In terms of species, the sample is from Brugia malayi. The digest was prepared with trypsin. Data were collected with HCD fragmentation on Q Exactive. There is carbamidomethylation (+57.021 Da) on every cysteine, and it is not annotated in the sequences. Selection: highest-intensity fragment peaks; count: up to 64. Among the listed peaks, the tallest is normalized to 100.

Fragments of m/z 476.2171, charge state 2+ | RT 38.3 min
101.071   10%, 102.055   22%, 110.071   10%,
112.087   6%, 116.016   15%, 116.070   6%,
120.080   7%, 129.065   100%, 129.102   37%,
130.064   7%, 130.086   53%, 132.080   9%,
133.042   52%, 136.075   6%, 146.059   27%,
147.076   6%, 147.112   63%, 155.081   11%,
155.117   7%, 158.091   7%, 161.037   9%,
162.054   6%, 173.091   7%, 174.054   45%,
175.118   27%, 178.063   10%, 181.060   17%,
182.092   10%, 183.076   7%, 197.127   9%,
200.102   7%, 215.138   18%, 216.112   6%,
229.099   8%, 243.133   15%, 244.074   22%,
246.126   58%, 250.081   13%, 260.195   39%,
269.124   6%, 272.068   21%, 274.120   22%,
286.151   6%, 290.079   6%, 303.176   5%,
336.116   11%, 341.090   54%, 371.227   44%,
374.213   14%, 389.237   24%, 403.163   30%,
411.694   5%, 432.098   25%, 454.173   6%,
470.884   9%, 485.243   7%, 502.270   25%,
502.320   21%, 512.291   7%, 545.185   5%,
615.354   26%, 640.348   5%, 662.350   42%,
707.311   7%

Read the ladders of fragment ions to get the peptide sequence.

Precursor m/z = 476.2171, charge = 2+, neutral mass = 950.420 Da.

y ions: C-terminus first, starting mass water plus a proton (19.018):
y1 147.112: +128.094 = K
y2 260.195: +113.083 = L/I
y3 389.237: +129.042 = E
y4 502.320: +113.083 = L/I
y5 662.350: +160.030 = C(+57.02)
Step from the last y ion to MH+: 289.08 = possibly C(+57.02) + E (order not shown)

Partial sequence: <gap 289.08>CLELK. L stands for leucine or isoleucine, which have the same mass.

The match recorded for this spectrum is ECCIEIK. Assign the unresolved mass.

- EC[+57.0215]: calculated 289.073, observed 289.08
Peptide mass: 950.420 Da (calculated).

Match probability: 0.99
Fragment annotation:
- 102.06: a1
- 129.10: y1-H2O
- 130.09: y1-NH3
- 133.04: immonium C(cam)
- 147.11: y1
- 260.20: y2
- 272.07: b2-H2O
- 290.08: b2
- 371.23: y3-H2O
- 389.24: y3
- 403.16: CIE internal
- 411.69: y6++
- 432.10: b3-H2O
- 502.32: y4
- 545.19: b4-H2O
- 662.35: y5